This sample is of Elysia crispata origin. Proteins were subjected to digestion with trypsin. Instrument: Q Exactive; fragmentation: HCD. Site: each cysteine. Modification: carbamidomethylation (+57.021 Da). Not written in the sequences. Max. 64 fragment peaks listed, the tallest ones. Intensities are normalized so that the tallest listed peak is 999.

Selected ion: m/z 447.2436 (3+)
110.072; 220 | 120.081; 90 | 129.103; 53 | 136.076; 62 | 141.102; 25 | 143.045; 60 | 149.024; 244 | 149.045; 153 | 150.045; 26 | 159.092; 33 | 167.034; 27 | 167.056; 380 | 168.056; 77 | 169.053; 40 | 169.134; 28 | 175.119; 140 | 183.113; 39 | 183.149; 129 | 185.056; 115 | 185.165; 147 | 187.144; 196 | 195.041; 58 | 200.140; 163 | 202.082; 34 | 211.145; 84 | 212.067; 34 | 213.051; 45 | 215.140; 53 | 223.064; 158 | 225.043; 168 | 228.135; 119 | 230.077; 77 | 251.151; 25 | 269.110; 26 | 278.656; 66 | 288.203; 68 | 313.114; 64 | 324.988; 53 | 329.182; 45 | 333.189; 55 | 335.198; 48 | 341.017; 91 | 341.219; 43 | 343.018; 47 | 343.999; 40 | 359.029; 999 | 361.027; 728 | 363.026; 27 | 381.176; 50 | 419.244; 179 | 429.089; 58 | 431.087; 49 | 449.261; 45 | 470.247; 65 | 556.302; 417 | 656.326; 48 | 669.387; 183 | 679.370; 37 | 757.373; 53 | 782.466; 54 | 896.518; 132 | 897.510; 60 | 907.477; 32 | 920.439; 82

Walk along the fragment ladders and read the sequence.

The neutral mass calculated from the precursor m/z 447.2436 and charge 3+ is 1338.709 Da.

We read the y series from the C-terminus, starting from water plus a proton (19.018):
y1 175.119: +156.101 = R
y2 288.203: +113.084 = L/I
y3 419.244: +131.041 = M
y4 556.302: +137.058 = H
y5 669.387: +113.085 = L/I
y6 782.466: +113.079 = L/I
y7 896.518: +114.052 = N
From: last y ion; to: whole peptide (MH+); difference: 443.20 = unidentified residues

That gives (443.20 Da)NLLHMLR; these steps do not settle the rest. Mass does not tell L from I, so L stands for either.

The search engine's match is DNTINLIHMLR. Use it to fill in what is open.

443.20 = DNTI (calculated 443.202)
Peptide mass: 1338.708 Da (calculated).

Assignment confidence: 99%
Fragment annotation: 110.07 (imm H); 175.12 (y1); 202.08 (a2); 212.07 (b2-H2O); 213.05 (b2-NH3); 230.08 (b2); 278.66 (y4²⁺); 288.20 (y2); 313.11 (b3-H2O); 329.18 (int(NTI)); 335.20 (y5²⁺); 341.22 (int(INL)); 419.24 (y3); 556.30 (y4); 669.39 (y5); 782.47 (y6); 896.52 (y7)